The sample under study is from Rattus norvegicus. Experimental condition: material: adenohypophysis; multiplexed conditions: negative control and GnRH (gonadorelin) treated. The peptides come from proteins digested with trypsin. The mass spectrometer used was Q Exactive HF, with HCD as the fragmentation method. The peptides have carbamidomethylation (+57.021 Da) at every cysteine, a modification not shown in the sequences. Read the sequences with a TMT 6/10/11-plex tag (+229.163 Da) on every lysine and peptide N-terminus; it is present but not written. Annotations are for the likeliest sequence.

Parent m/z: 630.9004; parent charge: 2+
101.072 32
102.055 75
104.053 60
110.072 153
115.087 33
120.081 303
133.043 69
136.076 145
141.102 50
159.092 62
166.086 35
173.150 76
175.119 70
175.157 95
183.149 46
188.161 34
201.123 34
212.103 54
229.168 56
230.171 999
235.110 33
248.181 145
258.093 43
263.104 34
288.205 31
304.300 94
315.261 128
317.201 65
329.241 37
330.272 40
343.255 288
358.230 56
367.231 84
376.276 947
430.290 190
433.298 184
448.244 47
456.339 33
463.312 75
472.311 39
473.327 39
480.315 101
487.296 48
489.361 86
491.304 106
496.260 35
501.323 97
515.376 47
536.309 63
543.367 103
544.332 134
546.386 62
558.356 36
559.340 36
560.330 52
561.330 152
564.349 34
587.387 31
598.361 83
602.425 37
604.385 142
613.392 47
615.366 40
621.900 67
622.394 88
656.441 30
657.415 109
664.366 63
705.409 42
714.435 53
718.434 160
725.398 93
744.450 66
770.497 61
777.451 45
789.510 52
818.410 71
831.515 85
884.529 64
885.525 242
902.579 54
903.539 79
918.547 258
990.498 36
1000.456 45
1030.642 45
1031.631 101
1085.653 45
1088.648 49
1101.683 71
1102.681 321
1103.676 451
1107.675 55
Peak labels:
376.276 y(1)+ +K
491.304 y(2)+ +D
604.385 y(3)+ +L
718.434 y(4)+ +N
831.515 y(5)+ +I
918.547 y(6)+ +S
343.255 b(1)+ +L
430.290 b(2)+ +S
543.367 b(3)+ +I
657.415 b(4)+ +N
770.497 b(5)+ +L
885.525 b(6)+ +D
315.261 a(1)+
515.376 a(3)+
621.900 precursor-H2O++
230.171 intact tag
Match: LSINLDK
Estimated probability: 0.99
Competing matches: none in contention
Calculated monoisotopic mass: 1259.7855 Da
Precursor error: +0.6 ppm
Matched intensity: 41%
Observed mass: 1259.786 Da
Order taken from the database: none